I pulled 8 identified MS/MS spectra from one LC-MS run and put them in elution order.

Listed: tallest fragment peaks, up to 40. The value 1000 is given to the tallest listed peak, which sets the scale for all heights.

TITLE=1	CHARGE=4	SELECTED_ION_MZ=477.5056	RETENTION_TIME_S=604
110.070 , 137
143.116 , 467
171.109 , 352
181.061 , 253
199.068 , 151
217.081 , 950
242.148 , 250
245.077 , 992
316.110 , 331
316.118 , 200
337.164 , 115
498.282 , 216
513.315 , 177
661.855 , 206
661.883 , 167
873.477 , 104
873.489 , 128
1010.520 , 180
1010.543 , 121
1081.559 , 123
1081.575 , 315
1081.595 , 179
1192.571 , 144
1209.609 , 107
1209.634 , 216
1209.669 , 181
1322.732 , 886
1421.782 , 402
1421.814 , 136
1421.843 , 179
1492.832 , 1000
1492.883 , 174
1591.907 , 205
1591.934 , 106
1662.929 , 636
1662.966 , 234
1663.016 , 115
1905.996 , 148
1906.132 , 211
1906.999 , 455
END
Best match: DEAVAVLQAHQAKEAAQK (very strong, 99%)
Annotated peaks: 1492.832 y14, 245.077 b2, 217.081 a2, 1322.732 y12, 1662.929 y16, 143.116 int(AV-CO), 1906.999 precursor, 1421.782 y13, 171.109 int(AV), 316.110 b3, 1081.575 y10, 242.148 int(LQ), 1209.634 y11, 498.282 y14+++, 661.855 y12++, 1591.907 y15, 110.070 immonium H, 1010.543 y9, 337.164 int(QAH), 873.477 y8

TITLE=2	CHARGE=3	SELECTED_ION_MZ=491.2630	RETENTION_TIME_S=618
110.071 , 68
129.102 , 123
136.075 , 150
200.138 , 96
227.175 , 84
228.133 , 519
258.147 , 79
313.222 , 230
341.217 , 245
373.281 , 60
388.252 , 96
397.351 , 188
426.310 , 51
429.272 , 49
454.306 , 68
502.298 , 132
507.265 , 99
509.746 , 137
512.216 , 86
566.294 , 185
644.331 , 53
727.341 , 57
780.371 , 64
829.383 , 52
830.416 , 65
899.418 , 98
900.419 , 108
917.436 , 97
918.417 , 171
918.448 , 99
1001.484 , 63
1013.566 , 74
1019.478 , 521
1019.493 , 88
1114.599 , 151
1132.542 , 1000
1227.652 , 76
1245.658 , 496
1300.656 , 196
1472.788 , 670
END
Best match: QVLITASDSGSPPLS (strong, 90%)
Annotated peaks: 228.133 b2, 341.217 b3, 313.222 a3, 900.419 y10-H2O isotope, 918.448 y10 isotope, 899.418 y10-H2O, 917.436 y10, 200.138 a2, 454.306 b4, 644.331 y7, 426.310 a4

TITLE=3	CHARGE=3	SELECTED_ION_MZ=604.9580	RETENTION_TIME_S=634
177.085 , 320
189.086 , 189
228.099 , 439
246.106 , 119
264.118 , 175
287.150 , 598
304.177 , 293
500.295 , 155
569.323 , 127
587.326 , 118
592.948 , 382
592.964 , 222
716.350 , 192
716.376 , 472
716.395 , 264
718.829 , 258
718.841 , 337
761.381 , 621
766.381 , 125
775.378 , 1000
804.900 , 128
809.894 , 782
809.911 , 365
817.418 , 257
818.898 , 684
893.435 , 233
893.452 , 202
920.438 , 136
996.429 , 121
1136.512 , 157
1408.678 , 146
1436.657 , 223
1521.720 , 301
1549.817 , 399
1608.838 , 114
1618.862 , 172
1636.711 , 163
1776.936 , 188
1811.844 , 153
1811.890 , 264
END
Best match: FRPVSETCTDRSGISTG (very strong, 99%)
Annotated peaks: 775.378 b14++, 809.894 b15-H2O++, 818.898 b15++, 287.150 b2-NH3, 716.376 b6, 177.085 y2, 304.177 b2, 718.829 b13++, 817.418 b7, 893.435 y9, 1436.657 b13, 189.086 int(ST), 264.118 y3, 1136.512 b10, 500.295 b4, 1408.678 a13, 920.438 b8, 569.323 b5-H2O, 766.381 b14-H2O++, 996.429 y10, 246.106 y3-H2O, 587.326 b5

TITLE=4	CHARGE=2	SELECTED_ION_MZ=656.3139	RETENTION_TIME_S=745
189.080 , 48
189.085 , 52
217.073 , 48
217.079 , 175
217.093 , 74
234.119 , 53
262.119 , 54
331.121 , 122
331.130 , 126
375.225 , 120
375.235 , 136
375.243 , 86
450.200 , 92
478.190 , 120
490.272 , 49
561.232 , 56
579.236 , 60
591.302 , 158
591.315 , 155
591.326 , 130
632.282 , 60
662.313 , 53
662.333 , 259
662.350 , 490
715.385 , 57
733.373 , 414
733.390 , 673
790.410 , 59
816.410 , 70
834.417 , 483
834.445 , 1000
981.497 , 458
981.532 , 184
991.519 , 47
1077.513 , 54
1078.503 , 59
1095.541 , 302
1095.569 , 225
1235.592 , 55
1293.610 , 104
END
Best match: SENFTAATDLSR (very strong, 99%)
Annotated peaks: 834.445 y8, 733.390 y7, 662.350 y6, 981.497 y9, 1095.541 y10, 217.079 b2, 591.315 y5, 375.235 y3, 331.121 b3, 478.190 b4, 450.200 a4, 816.410 y8-H2O, 632.282 b6-H2O, 579.236 b5, 1078.503 y10-NH3, 715.385 y7-H2O, 561.232 b5-H2O, 262.119 int(NF), 1077.513 y10-H2O, 234.119 int(NF-CO), 189.085 a2, 490.272 y4

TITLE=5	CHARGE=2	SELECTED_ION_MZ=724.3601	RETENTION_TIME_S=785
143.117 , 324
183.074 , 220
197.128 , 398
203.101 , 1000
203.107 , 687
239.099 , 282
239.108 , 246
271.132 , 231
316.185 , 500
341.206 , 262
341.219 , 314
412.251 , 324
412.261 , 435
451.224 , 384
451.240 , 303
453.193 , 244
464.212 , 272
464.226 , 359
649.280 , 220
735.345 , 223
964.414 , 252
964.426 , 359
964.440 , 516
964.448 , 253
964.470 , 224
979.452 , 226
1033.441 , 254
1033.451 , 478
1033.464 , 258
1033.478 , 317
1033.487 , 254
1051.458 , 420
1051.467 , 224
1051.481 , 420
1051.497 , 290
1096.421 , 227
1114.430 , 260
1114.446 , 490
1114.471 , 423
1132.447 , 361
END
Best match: LVQAVSDPSSPQYG (strong, 90%)
Annotated peaks: 412.251 b4, 341.219 b3, 239.099 y2, 464.212 y4, 735.345 y7

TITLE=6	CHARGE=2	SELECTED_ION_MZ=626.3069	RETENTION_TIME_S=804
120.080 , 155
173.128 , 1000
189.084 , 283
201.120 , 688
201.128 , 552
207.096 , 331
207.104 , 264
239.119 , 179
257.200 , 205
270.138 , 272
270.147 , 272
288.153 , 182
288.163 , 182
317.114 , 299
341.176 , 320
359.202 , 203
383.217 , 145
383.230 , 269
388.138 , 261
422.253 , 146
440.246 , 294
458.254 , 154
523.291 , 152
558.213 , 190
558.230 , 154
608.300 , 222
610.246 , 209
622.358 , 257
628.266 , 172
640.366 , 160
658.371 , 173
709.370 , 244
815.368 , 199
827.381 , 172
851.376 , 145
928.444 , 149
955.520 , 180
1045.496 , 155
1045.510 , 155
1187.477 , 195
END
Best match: TVSLGTVSDNAST (very strong, 99%)
Annotated peaks: 173.128 a2, 201.120 b2, 207.096 y2, 440.246 b5-H2O, 189.084 y2-H2O, 270.147 b3-H2O, 383.230 b4-H2O, 388.138 int(SDNA), 288.153 b3, 658.371 b7, 640.366 b7-H2O, 1045.510 b11, 458.254 b5, 851.376 y9

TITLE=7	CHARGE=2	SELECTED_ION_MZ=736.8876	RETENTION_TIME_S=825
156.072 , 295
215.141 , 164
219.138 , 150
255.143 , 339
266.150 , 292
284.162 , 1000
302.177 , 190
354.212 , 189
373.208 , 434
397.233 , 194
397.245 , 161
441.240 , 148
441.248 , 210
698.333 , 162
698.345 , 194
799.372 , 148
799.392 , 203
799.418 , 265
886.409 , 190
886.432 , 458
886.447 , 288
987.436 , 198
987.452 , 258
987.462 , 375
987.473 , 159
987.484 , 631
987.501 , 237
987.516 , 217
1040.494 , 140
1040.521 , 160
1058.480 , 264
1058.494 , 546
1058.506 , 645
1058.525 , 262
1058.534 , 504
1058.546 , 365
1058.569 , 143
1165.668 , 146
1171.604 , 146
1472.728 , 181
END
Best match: LSTIATSTDAASVVH (very strong, 99%)
Annotated peaks: 284.162 b3-H2O, 1058.506 y11, 886.432 y9, 373.208 int(STIA), 255.143 y2, 156.072 y1, 441.248 y4, 799.392 y8, 698.345 y7, 302.177 b3, 354.212 y3, 397.245 b4-H2O, 987.473 y10, 1171.604 y12, 1040.494 y11-H2O

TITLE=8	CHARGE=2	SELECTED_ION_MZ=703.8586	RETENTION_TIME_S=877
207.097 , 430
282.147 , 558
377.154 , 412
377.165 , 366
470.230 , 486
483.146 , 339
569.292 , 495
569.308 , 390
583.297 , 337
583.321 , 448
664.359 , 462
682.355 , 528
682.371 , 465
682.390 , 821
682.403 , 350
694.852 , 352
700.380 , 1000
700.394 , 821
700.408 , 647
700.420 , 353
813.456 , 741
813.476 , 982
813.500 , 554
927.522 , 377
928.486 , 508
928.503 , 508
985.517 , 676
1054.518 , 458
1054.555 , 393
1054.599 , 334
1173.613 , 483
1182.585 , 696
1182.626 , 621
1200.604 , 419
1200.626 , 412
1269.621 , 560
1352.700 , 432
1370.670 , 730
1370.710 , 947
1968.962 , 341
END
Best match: LPTTSTVIDGSQST (strong, 90%)
Annotated peaks: 813.476 b8, 700.394 b7, 1182.585 b12-H2O, 985.517 b10, 1269.621 b13-H2O, 928.503 b9, 682.371 b7-H2O, 207.097 y2, 1200.604 b12, 1054.555 b11-H2O, 694.852 precursor-H2O++, 583.297 b6-H2O

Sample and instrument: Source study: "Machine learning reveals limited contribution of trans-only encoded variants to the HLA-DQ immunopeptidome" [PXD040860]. Origin (species): Homo sapiens. Experimental condition: run type: fraction series; strain: IHW09060; material: HLA-homozygous B lymphoblastoid cells; medium: RPMI with 15% fetal bovine serum and sodium pyruvate; extract: HLA-DQ-bound peptides (SPVL3 antibody affinity eluate); fraction: RP-HPLC fraction 18. Data were acquired on peptides that had not been treated with a protease. Instrument | TripleTOF 5600.